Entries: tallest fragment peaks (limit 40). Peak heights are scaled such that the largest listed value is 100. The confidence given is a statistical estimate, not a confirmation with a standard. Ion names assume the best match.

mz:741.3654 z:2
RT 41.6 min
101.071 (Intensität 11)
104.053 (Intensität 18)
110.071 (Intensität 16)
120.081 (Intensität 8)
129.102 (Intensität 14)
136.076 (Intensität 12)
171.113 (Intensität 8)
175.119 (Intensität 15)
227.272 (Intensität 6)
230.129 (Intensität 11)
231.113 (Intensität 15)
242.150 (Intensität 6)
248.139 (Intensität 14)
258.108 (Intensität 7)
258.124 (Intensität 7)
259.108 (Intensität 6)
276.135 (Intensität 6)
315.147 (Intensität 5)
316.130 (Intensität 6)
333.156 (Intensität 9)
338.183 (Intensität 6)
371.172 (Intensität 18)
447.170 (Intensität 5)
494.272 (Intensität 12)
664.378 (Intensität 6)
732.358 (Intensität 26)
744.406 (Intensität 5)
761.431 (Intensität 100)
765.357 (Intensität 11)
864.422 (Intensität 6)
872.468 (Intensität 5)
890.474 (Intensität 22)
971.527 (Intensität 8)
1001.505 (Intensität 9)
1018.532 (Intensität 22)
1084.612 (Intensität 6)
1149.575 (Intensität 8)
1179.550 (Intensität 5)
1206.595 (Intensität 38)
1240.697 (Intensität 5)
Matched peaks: a1 (101.071), M immonium (104.053), F immonium (120.081), Y immonium (136.076), internal-GI (171.113), y1 (175.119), a2 (248.139), internal-QE (258.108), b2-H2O (258.124), b2-NH3 (259.108), b2 (276.135), b3-H2O (315.147), b3-NH3 (316.130), b3 (333.156), y2 (338.183), b4-NH3 (447.170), y4 (494.272), y6 (664.378), precursor-H2O²⁺ (732.358), y7-NH3 (744.406), y7 (761.431), y8-H2O (872.468), y8 (890.474), y9-NH3 (1001.505), y9 (1018.532), y10 (1149.575), y11 (1206.595)
First choice: QFGMQEPGIGVYR
Probability: 0.99
Molecular formula: C66H100N18O19S; Calculated monoisotopic mass: 1480.7133 Da; Precursor error: +2.0 ppm; Share of listed intensity explained: 76%; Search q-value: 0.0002; Order not fixed by the main ion series: Q1-F2, G8-I9, G10-V11

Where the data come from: Proteins were digested with trypsin. These are HCD spectra.